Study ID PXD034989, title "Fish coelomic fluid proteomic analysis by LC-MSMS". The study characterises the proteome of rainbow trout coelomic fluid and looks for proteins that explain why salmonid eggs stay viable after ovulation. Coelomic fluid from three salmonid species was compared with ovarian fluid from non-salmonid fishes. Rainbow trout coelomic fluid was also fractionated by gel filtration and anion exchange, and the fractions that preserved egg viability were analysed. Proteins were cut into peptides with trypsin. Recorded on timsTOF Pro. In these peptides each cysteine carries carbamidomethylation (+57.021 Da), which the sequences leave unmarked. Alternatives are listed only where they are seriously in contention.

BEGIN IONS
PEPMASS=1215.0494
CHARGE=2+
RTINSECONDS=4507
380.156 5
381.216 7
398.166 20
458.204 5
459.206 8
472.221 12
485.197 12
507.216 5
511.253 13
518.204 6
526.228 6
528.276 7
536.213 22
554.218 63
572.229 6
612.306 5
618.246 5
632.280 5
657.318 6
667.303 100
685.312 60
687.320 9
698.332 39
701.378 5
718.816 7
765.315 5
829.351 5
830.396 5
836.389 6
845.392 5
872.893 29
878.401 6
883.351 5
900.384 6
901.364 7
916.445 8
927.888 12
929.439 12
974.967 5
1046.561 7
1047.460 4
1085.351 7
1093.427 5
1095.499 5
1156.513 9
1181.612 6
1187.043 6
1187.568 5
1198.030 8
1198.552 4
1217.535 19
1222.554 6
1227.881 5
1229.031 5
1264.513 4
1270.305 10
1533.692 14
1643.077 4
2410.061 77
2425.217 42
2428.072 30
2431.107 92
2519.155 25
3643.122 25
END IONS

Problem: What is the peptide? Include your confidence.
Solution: [Gln->pyro-Glu]-QQTGSSLPNPYDNQAFSTESFK [99%]

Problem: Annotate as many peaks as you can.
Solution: 667.303 [b7-H2O], 554.218 [b6-H2O], 685.312 [b7], 698.332 [y6], 872.893 [y15(2+)], 398.166 [b4], 1533.692 [y13], 929.439 [y16(2+)], 485.197 [b5], 472.221 [internal-PNPY], 1156.513 [b11], 916.445 [y8], 381.216 [y3], 718.816 [y12(2+)], 878.401 [b9-H2O], 657.318 [a7], 572.229 [b6], 618.246 [internal-PYDNQ], 380.156 [b4-H2O], 845.392 [y7], 1095.499 [y20(2+)]

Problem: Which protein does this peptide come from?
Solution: Transporter (slc6a18, A0A9R0AJW5, Cyprinus carpio), residues 593 to 614; number of other genes with the same peptide: 4.

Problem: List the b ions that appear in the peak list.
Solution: b4, b5, b6, b7 and b11.

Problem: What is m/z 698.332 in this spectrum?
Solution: That peak, m/z 698.332, is y6: the last 6 residues (STESFK), charge 1+.

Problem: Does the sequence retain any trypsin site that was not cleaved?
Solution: It has none.